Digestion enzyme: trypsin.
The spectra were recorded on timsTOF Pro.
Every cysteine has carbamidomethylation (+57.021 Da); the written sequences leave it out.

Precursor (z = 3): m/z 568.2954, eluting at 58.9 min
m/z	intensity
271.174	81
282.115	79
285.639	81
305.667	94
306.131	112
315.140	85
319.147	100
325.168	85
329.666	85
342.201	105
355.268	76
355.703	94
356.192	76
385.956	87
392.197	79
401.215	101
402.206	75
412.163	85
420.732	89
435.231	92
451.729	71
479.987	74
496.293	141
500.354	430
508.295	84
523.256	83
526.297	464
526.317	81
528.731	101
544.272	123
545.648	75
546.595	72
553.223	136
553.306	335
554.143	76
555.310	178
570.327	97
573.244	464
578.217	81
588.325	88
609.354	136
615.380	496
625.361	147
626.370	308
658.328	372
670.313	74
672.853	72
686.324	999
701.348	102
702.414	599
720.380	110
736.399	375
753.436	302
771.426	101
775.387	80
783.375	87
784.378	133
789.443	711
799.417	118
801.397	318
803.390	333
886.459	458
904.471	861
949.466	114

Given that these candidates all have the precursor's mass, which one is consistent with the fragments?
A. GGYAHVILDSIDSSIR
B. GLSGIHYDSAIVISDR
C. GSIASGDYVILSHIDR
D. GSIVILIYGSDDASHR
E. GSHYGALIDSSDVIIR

Answer: E, GSHYGALIDSSDVIIR.

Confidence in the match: 99%
Peak annotations:
y4 500.354
y5 +D 615.380
y6 +S 702.414
y7 +S 789.443
y8 +D 904.471
b3 +GSH 282.115
b6 +YGA 573.244
b7 +L 686.324
b8 +I 799.417
y2-NH3 271.174
y7-H2O 771.426
y8-H2O 886.459
a7 658.328
internal LID 342.201